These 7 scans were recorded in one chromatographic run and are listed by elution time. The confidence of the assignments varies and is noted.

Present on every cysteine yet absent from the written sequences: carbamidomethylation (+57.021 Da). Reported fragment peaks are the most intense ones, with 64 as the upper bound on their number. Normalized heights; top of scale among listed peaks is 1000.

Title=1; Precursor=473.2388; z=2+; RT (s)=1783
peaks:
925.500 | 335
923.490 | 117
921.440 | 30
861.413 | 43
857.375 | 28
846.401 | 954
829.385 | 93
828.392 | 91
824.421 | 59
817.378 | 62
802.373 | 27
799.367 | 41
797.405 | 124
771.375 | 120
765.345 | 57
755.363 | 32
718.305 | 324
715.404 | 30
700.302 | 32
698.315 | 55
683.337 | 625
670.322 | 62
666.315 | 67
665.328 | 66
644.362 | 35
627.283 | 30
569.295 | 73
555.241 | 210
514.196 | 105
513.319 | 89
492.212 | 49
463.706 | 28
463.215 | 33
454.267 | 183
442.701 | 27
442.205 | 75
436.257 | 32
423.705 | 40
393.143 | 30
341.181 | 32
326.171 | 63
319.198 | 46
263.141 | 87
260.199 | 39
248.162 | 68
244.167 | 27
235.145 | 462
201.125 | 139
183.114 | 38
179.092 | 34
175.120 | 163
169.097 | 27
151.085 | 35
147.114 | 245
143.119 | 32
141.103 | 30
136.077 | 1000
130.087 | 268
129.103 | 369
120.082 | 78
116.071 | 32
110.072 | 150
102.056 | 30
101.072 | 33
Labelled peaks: immonium Y (136.077), y7 (846.401), y6 (683.337), a2 (235.145), y1-H2O (129.103), y1-NH3 (130.087), y1 (147.114), a7 (771.375), b4 (514.196), y7-H2O (828.392), b2 (263.141), y5 (569.295), y2 (248.162), y6-NH3 (666.315), y6-H2O (665.328), a6 (670.322), b6 (698.315), y3 (319.198), b7 (799.367), y7++ (423.705), b5 (627.283)
First choice: VYNDIATK + a sodium ion in place of a proton (+21.982 Da) (site open) - 90%
Protein's organism: Candida albicans

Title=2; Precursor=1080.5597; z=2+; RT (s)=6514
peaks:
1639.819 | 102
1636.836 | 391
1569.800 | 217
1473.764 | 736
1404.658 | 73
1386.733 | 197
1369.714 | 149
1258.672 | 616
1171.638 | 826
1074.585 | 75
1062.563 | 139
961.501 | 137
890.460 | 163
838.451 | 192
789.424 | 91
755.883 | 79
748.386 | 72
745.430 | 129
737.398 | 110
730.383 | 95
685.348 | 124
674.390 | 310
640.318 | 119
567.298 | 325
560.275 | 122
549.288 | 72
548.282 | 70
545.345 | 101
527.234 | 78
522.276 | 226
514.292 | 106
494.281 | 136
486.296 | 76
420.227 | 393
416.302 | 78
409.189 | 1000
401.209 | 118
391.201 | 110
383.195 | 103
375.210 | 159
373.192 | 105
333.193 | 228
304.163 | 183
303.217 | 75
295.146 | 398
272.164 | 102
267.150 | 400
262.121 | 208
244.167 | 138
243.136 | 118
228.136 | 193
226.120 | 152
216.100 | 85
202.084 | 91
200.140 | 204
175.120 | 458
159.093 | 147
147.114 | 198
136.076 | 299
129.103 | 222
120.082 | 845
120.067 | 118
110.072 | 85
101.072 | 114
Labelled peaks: b3 (409.189), immonium F (120.082), y10 (1171.638), y13 (1473.764), y11 (1258.672), y1 (175.120), a2 (267.150), b2 (295.146), y14 (1636.836), y5 (674.390), immonium Y (136.076), b4 (522.276), internal-FN (262.121), internal-NL-CO (200.140), y12 (1386.733), internal-NL (228.136), y7 (890.460), y12-NH3 (1369.714), y8 (961.501), a4 (494.281), b5 (685.348), internal-EL (243.136), internal-LATD (401.209), immonium Q (101.072), internal-NLY (391.201), y4 (545.345), y6 (789.424), internal-SQ (216.100), y3 (416.302), y2 (303.217), y9 (1074.585)
First choice: FFNLYSQSPLATDEELKR via the M+2 peak - 90%
Monoisotopic mass: 2157.0742 Da
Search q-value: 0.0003
Protein's organism: Candida albicans
Residues whose order the peaks leave open: none

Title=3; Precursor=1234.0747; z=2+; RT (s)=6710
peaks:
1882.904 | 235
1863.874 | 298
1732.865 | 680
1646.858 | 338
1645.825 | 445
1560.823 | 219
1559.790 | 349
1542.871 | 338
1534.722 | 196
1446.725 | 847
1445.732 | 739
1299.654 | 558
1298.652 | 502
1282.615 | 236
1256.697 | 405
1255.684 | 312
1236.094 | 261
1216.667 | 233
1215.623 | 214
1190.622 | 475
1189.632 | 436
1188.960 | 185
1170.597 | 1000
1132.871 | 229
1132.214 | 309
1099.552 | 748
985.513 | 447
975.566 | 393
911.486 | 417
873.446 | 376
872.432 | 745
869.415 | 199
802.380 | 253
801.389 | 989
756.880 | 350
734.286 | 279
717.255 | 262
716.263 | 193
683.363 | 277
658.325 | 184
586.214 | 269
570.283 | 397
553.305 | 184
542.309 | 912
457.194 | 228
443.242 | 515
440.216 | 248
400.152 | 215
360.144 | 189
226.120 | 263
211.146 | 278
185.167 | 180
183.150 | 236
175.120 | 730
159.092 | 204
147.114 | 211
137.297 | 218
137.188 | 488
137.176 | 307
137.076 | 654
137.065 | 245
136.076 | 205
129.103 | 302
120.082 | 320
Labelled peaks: y13 (1170.597), y9 (801.389), y6 (542.309), y15 isotope (1446.725), y12 (1099.552), y10 (872.432), y15 (1445.732), y1 (175.120), y18 (1732.865), y14 isotope (1299.654), y5 (443.242), y14 (1298.652), y11 (985.513), y17 (1645.825), immonium F (120.082), y19 (1863.874), b8 (734.286), b7-NH3 (586.214), b8-NH3 (717.255), b5-H2O (400.152), b8-H2O (716.263)
First choice: SGTGDANMSSLFQANLAGSDVGGGPR via the M+1 peak - 99%
Monoisotopic mass: 2465.1241 Da
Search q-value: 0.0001
Protein's organism: Candida albicans
Residues whose order the peaks leave open: S1-N7, S10-L11, G18-D20, G22-P25

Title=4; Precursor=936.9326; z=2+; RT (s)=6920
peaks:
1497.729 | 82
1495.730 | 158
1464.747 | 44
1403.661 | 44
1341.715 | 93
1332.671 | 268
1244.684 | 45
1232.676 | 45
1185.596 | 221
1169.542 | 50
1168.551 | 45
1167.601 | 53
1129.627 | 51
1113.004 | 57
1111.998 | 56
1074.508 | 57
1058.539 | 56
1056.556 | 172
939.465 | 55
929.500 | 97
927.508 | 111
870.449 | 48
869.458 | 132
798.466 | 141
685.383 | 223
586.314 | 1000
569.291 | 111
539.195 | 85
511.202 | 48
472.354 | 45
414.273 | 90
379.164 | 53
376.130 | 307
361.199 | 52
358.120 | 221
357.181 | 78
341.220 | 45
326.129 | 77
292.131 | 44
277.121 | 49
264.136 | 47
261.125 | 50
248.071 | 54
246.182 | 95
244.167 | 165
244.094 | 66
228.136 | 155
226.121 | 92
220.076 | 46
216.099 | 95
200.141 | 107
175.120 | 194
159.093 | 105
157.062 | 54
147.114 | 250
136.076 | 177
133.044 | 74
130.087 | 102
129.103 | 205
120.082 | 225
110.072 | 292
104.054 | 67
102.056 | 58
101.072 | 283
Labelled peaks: y4 (586.314), b3 (376.130), immonium Q (101.072), y10 (1332.671), immonium F (120.082), y5 (685.383), y9 (1185.596), b3-H2O (358.120), y1 (175.120), immonium Y (136.076), y8 (1056.556), y11 (1495.730), y6 (798.466), y4-NH3 (569.291), y7 (927.508), immonium W (159.093), internal-SQ (216.099), internal-PQ (226.121), b4 (539.195), a1 (133.044), immonium E (102.056), b2 (248.071), internal-SQY (379.164), y2 (361.199), internal-FE (277.121), a4 (511.202), internal-QY-CO (264.136), a2 (220.076), internal-QY (292.131)
First choice: CSQYFEEEIVPQWR via the M+2 peak - 99%
Monoisotopic mass: 1869.8356 Da
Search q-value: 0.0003
Protein's organism: Candida albicans
Residues whose order the peaks leave open: C1-S2, P11-Q12

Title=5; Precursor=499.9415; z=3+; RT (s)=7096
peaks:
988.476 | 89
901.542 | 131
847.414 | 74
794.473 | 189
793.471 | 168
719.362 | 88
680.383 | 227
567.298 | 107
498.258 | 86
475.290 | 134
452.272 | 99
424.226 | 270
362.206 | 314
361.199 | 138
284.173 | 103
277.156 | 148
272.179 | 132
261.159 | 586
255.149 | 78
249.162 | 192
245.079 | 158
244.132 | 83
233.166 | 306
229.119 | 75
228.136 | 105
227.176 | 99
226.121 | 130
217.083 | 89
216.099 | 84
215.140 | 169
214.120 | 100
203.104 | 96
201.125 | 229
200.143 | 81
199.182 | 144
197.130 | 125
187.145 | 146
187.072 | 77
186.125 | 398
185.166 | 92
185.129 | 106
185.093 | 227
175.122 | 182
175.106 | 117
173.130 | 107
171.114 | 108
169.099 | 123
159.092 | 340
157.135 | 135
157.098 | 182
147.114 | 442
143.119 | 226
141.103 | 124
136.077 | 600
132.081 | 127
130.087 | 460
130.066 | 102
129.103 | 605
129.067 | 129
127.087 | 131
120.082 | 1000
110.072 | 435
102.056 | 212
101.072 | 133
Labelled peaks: immonium F (120.082), y1-H2O (129.103), immonium Y (136.077), b2 (261.159), y1-NH3 (130.087), y1 (147.114), y3 (362.206), a2 (233.166), b3 (424.226), immonium E (102.056), y4 (475.290), y6 (719.362), y2-NH3 (244.132), y8 (847.414)
First choice: FIYLLGADEITNK via the M+1 peak - 99%
Monoisotopic mass: 1495.7922 Da
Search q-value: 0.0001
Protein's organism: Candida albicans
Residues whose order the peaks leave open: F1-I2, G6-A7, D8-E9, T11-N12

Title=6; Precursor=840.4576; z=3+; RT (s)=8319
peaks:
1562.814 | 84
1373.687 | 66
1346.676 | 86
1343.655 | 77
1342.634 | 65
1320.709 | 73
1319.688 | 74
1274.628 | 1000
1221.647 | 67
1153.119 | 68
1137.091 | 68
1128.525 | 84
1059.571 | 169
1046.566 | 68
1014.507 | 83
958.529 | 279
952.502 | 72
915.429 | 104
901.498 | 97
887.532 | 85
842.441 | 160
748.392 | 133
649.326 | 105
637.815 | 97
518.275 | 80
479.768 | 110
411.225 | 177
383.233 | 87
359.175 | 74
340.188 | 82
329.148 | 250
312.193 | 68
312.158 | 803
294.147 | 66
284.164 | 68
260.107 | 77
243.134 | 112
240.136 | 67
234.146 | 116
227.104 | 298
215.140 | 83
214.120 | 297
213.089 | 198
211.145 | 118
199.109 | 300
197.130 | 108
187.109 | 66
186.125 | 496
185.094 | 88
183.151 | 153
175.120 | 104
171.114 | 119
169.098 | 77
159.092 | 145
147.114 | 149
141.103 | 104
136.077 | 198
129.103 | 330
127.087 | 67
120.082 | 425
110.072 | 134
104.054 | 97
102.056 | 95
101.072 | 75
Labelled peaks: y1-H2O (129.103), y8 (958.529), immonium Y (136.077), b10 (1059.571), y7-NH3 (842.441), y1 (147.114), y8++ (479.768), immonium E (102.056), y12 (1346.676)
First choice: IAGVYVDDILISAETVENINEIK via the M+1 peak - 50%

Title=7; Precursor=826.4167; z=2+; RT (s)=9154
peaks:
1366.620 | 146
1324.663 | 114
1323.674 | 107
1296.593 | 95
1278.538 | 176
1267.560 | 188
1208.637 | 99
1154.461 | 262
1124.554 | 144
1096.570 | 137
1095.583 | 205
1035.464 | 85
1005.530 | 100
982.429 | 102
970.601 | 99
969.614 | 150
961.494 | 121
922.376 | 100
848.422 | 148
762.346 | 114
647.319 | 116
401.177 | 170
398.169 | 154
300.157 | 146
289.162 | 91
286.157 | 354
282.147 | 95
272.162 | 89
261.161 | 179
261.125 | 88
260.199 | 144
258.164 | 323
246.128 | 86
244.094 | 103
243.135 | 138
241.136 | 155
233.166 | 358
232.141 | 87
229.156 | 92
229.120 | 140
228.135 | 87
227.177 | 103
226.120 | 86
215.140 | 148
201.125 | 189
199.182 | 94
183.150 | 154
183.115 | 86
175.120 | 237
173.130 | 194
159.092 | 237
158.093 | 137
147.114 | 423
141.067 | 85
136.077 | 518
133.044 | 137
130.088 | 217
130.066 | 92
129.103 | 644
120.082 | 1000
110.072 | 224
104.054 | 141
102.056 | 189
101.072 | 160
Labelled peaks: immonium F (120.082), y1-H2O (129.103), y1 (147.114), y1-NH3 (130.088), immonium E (102.056), b10 (1278.538), b3 (401.177), y2 (260.199), immonium C(cam) (133.044), b5 (647.319), b6 (762.346), b7 (922.376), b8 (1035.464)
First choice: REDFVDCIENLLK via the M+1 peak - 99%
Monoisotopic mass: 1649.8083 Da
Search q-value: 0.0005
Protein's organism: Candida albicans
Residues whose order the peaks leave open: R1-D3, F4-V5, E9-N10

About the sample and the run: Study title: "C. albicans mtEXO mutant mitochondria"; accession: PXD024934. Source organism: Candida albicans. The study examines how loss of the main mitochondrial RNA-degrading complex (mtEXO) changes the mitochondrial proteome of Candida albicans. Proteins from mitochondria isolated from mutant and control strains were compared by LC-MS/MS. Experimental condition: material: isolated mitochondria; extract: FASP trypsin digest. Peptides were generated by digestion with trypsin. Fragmentation by HCD; spectra measured on LTQ Orbitrap Elite.